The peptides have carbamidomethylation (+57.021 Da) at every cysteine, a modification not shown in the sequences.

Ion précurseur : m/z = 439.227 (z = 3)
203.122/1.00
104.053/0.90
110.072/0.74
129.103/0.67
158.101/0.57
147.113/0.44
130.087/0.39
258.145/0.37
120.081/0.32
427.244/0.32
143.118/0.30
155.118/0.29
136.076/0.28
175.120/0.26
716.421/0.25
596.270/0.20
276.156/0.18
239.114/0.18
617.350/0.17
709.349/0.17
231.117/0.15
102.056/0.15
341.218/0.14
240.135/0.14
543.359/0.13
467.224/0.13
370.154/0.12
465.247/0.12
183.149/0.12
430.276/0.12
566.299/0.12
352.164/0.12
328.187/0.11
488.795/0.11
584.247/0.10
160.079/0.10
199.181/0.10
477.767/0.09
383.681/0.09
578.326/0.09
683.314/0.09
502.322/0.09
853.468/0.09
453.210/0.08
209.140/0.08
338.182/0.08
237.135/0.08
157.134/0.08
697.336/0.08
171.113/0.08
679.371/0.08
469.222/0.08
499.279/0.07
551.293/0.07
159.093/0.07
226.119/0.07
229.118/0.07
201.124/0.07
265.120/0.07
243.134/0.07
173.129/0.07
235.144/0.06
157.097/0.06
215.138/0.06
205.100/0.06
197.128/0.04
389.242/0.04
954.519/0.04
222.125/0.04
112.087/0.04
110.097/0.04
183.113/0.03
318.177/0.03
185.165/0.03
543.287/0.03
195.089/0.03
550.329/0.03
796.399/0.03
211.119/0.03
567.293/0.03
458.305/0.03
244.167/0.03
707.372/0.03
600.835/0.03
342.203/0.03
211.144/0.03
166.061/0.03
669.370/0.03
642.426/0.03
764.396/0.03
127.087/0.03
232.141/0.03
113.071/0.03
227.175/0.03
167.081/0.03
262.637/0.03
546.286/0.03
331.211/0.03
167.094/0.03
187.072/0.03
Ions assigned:
147.113	y1 +K
276.156	y2 +E
389.242	y3 +I
502.322	y4 +L
617.350	y5 +D
716.421	y6 +V
853.468	y7 +H
427.244	y7(2+)
954.519	y8 +T
477.767	y8(2+)
543.287	y9(2+) +M
231.117	b2 +MV
129.103	y1-H2O
130.087	y1-NH3
258.145	y2-H2O
203.122	a2
328.187	int VDL
338.182	int THV
342.203	int DLI
352.164	int HVD
370.154	int MTH
453.210	int THVD
465.247	int HVDL
469.222	int VMTH
102.056	immonium E
104.053	immonium M
110.072	immonium H
Top candidate: MVMTHVDLIEK (prob. 99%)
Chemical formula: C57H98N14O17S2 | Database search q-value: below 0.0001 | Protein: DNA-directed RNA polymerases I, II, and III subunit RPABC5 (NCU02605, Q7SG15) | Protein positions: 49-59 | Organism: Neurospora crassa | Observed mass: 1314.659 Da

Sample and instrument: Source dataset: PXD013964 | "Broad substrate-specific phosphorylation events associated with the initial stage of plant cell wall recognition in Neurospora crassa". Biological source: Neurospora crassa. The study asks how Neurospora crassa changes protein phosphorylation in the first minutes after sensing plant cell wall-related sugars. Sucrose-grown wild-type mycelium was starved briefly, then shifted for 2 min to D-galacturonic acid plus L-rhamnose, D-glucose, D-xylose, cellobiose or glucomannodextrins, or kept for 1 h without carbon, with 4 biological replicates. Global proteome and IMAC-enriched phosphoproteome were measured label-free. Experimental condition: strain: FGSC 2489; genotype: wild type; medium: Vogel's salts, pre-grown on 2% sucrose; treatment: D-galacturonic acid + L-rhamnose; dose: 1 mM each; time: 2 minute. Cleaved with trypsin. Data were collected on Q Exactive.